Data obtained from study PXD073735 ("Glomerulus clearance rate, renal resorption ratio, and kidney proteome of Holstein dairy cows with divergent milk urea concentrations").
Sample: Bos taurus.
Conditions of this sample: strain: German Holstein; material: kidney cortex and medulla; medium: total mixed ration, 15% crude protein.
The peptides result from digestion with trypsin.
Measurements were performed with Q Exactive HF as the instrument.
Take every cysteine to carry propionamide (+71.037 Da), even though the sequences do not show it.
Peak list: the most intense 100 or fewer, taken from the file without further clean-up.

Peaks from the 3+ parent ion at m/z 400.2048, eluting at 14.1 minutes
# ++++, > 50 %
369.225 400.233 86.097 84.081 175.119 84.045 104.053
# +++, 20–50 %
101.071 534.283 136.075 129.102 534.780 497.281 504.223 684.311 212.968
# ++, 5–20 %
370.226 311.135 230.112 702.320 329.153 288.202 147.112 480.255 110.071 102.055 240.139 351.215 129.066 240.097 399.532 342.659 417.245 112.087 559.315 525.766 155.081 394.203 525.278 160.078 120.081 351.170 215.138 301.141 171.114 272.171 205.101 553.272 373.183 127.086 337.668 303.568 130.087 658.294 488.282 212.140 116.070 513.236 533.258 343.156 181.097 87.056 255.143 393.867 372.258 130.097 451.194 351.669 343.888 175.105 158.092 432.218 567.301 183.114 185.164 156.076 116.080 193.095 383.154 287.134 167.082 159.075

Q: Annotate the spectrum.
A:
| m/z | ion |
|---|---|
| 369.225 | y3+ |
| 175.119 | y1+ |
| 84.045 | imm Q-NH3 |
| 104.053 | imm M |
| 101.071 | imm Q |
| 534.283 | y9++ |
| 497.281 | y4+ |
| 504.223 | b4+ |
| 684.311 | b6-H2O+ |
| 370.226 | y3+ isotope |
| 702.320 | b6+ |
| 480.255 | y4-NH3+ |
| 351.215 | y3-H2O+ |
| 342.659 | b6-H2O++ |
| 112.087 | imm R-NH3 |
| 525.766 | y9-NH3++ |
| 394.203 | precursor-H2O+++ |
| 525.278 | y9-H2O++ |
| 301.141 | b5++ |
| 272.171 | y2+ |
| 205.101 | a2+ |
| 373.183 | internal TRD |
| 343.156 | b6-NH3++ |
| 255.143 | y2-NH3+ |
| 158.092 | y1-NH3+ |

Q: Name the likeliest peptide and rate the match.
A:
  MTRDPTQPPR (prob. 99%)

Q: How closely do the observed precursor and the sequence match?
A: From the calculated m/z, 400.2048, an error of +0.1 ppm follows.

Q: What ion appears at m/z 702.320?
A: m/z 702.320 is labelled b6+, which refers to the first 6 residues (MTRDPT), charge 1+.

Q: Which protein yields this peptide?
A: Cytochrome P450 2D14 (CYP2D14, Q01361), residues 263 to 272; the same sequence is also encoded elsewhere (other genes: 2).

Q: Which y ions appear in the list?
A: y1, y2, y3, y4 and y9.